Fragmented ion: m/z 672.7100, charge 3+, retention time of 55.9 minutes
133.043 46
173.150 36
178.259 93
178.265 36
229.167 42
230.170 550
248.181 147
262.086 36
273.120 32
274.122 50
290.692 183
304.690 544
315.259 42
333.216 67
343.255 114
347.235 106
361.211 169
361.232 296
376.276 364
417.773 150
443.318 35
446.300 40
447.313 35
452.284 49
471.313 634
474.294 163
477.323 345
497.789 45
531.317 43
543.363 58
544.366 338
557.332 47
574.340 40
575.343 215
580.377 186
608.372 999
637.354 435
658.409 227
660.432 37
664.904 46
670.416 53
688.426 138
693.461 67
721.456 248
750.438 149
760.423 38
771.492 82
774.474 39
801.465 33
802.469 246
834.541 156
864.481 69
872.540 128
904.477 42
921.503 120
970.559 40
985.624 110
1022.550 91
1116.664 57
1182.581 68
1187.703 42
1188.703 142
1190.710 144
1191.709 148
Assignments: 376.276 is y1; 477.323 is y2; 637.354 is y3; 750.438 is y4; 864.481 is y5; 921.503 is y6; 1022.550 is y7; 1182.581 is y8; 343.255 is b1; 471.313 is b2; 608.372 is b3; 304.690 is b3 2+; 721.456 is b4; 361.232 is b4 2+; 834.541 is b5; 417.773 is b5 2+; 497.789 is b6 2+; 904.477 is y6-NH3; 315.259 is a1; 443.318 is a2; 580.377 is a3; 693.461 is a4; 262.086 is internal-C(cam)T; 273.120 is internal-TGN; 274.122 is internal-LC(cam); 133.043 is imm. C(cam); 230.170 is intact tag
Interpretation: (tmt)-IQHILC(cam)TGNLC(cam)TK(tmt), probability 0.99
Modifications: a TMT 6/10/11-plex tag on the N-terminus, carbamidomethylation on C6, carbamidomethylation on C11 and a TMT 6/10/11-plex tag on K13; Calculated mass: 2015.1062 Da; Backbone bonds with an ion: 12 of 12
Probably mixed in: (tmt)-MLTINPAK(tmt) (2+), giving 447.313 is y2; 474.294 is b2; 544.366 is y3; 575.343 is b3; 658.409 is y4; 688.426 is b4; 771.492 is y5; 802.469 is b5; 872.540 is y6; 970.559 is b7; 985.624 is y7

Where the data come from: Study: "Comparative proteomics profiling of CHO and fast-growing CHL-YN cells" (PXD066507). In terms of species, the sample is from Cricetulus griseus. RIPA lysis, DTT/iodoacetamide, SP3 cleanup, on-bead trypsin digestion, TMT10plex labelling, pooling, basic reversed-phase fractionation into 24 fractions; nanoLC C18 90 min gradient, Orbitrap Fusion Lumos, data-dependent top-15 HCD MS2. The sample: tmt channels: CHO-K1-IgG cells, CHL-YN-IgG cells, lung tissue (triplicates); fraction: 23. The digest was prepared with trypsin. MS/MS on Orbitrap Fusion Lumos, fragmentation by HCD.